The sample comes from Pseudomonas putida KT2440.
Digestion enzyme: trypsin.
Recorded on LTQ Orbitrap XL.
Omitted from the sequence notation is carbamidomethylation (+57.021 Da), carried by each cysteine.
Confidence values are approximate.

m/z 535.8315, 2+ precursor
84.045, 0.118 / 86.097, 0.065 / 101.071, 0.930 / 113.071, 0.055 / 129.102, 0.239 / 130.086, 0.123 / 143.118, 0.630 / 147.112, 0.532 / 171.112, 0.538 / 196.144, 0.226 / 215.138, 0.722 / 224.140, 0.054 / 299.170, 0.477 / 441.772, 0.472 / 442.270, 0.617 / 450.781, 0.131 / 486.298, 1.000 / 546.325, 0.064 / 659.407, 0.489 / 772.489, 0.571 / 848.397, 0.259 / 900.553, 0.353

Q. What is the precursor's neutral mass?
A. It is 1069.648 Da, since (m/z − 1.00728) × 2 gives that value.

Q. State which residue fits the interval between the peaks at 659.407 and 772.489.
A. Delta = 113.082; match: leucine or isoleucine (L/I) (residue mass 113.084).

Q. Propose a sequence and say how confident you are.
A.
#1 VAQLLKEAAK [0.99]

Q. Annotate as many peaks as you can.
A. {"y9 2+": 486.298, "imm(Q)": 101.071, "a2": 143.118, "y8-NH3 2+": 442.270, "y7": 772.489, "b2": 171.112, "y1": 147.112, "y6": 659.407, "b3": 299.170, "y8-H2O 2+": 441.772, "y8": 900.553, "y1-H2O": 129.102, "y8 2+": 450.781, "y1-NH3": 130.086, "imm(E-H2O)": 84.045, "imm(L/I)": 86.097, "y5": 546.325}

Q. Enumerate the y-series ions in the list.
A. y1, y5, y6, y7, y8 and y9.

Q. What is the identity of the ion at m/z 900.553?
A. That peak, m/z 900.553, is y8: the last 8 residues (QLLKEAAK), charge 1+.

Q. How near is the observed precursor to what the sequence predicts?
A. The calculated value is m/z 535.8320, and the resulting error is -1.0 ppm.

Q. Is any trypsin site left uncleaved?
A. Number missed: 1, directly after K6.